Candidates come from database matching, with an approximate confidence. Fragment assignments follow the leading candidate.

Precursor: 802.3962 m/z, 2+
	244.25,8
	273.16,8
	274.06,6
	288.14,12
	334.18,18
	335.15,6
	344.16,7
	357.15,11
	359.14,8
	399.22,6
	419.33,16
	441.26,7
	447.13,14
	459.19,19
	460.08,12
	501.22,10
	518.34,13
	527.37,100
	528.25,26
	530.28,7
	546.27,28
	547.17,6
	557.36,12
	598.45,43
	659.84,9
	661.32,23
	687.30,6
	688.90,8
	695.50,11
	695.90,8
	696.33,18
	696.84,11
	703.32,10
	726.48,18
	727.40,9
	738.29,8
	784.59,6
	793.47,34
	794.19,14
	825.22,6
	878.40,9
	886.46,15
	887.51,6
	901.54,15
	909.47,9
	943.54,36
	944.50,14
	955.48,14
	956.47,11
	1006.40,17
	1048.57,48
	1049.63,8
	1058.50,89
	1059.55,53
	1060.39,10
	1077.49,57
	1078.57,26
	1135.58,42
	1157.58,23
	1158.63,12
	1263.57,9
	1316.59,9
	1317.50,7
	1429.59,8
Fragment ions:
mz,ion
288.14,y2
359.14,y3
527.37,y5
598.45,y6
726.48,y7
886.46,y8
943.54,y9
1058.50,y10
1157.58,y11
334.18,b3
447.13,b4
546.27,b5
661.32,b6
878.40,b8
1006.40,b9
1077.49,b10
1316.59,b13
1429.59,b14
419.33,a4
518.34,a5
793.47,parent-H2O²⁺
547.17,b5 13C
727.40,y7 13C
887.51,y8 13C
944.50,y9 13C
1059.55,y10 13C
1078.57,b10 13C
1158.63,y11 13C
1317.50,b13 13C
Candidate: FADLVDGC(+57.02)QAPAALR
Confidence in the match: 99%
Formula: C69H110N20O22S
Error: -2.9 ppm
Intensity explained: 63%
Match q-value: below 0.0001
Source protein: Formin-like protein (AB1Y20_011690, A0AB34IK45)
Position in protein: 408-422

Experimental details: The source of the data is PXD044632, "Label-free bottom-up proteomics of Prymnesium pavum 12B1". Source species: Prymnesium parvum. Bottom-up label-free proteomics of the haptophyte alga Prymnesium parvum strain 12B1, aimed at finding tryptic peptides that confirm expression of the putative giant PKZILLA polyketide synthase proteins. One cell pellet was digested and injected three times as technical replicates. Experimental condition: strain: 12B1; material: lyophilized cell pellet; extract: tryptic peptides (urea/SDS lysate). Protease used: trypsin. MS/MS on Orbitrap Fusion, fragmentation by CID. Fragments were measured at unit resolution, so match them within 0.5 m/z.